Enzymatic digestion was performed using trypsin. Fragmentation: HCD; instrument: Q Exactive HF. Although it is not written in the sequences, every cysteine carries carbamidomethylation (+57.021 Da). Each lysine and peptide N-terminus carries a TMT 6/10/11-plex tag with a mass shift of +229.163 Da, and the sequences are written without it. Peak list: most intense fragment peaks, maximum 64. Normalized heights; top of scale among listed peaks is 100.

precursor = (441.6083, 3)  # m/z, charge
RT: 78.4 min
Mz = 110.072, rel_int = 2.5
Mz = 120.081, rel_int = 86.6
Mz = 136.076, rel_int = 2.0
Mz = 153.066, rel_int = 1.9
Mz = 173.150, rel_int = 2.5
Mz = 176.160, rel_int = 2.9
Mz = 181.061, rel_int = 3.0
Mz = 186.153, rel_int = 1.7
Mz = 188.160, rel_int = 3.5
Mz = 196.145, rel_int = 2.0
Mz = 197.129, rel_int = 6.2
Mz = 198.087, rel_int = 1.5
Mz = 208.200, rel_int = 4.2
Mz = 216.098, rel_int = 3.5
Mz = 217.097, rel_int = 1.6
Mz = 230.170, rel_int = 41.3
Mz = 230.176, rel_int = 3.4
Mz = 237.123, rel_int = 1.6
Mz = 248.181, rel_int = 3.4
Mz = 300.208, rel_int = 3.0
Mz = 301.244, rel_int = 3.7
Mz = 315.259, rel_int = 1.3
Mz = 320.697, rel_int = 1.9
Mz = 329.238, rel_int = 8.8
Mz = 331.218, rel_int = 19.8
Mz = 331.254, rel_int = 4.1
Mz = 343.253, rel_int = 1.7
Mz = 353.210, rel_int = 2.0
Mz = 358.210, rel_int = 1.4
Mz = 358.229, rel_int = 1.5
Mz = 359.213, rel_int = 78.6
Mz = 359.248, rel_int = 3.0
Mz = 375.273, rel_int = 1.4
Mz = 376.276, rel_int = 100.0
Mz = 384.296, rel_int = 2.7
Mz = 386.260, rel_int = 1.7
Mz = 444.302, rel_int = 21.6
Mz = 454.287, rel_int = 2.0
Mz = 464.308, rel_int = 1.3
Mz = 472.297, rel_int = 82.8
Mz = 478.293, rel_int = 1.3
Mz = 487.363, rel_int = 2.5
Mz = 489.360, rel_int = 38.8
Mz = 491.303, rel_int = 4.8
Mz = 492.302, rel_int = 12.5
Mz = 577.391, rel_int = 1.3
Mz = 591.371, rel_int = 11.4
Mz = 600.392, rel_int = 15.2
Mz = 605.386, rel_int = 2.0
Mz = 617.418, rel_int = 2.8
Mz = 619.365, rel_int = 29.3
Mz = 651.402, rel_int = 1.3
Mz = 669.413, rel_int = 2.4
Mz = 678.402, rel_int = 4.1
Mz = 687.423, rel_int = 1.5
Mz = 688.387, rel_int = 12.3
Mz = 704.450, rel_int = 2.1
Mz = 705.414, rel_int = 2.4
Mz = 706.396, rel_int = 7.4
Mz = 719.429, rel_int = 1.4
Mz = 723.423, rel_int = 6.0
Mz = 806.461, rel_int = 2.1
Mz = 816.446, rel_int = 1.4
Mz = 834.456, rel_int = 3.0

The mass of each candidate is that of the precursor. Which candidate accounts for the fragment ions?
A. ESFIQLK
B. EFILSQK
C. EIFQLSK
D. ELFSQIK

Candidate D.

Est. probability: 0.99
Labelled peaks:
m/z 120.08: imm. F
m/z 198.09: int. SQ-18
m/z 216.10: int. SQ
m/z 230.17: whole tag
m/z 331.22: a1
m/z 359.21: b1
m/z 359.25: y1-17
m/z 376.28: y1
m/z 444.30: a2
m/z 454.29: b2-18
m/z 472.30: b2
m/z 489.36: y2
m/z 591.37: a3
m/z 600.39: y3-17
m/z 617.42: y3
m/z 619.37: b3
m/z 678.40: a4
m/z 687.42: y4-17
m/z 688.39: b4-18
m/z 704.45: y4
m/z 706.40: b4
m/z 806.46: a5
m/z 816.45: b5-18
m/z 834.46: b5